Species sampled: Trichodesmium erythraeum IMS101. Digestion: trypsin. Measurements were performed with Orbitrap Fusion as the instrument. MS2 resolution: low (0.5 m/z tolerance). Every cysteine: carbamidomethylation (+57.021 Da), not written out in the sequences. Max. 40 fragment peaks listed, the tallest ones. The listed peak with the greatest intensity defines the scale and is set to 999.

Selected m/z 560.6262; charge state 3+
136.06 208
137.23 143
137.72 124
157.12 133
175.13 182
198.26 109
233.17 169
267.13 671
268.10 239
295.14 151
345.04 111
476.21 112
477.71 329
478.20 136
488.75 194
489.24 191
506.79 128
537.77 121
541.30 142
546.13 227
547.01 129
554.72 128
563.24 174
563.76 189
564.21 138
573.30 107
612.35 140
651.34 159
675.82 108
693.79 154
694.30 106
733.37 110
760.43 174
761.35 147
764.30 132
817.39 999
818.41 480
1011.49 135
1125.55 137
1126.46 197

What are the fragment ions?
- y1-H2O, 157.12
- y1, 175.13
- a2, 267.13
- b2, 295.14
- y4, 476.21
- y9^2, 477.71
- b9^2, 489.24
- b10^2, 546.13
- y11^2, 563.76
- b5-H2O, 651.34
- y13^2, 693.79
- y7, 760.43
- y8, 817.39
- y8 iso1, 818.41
- y10, 1011.49
- y11, 1125.55

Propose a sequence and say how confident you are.
FFFINGHGGNISTLR (prob. 99%)

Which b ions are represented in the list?
b2, b9 and b10.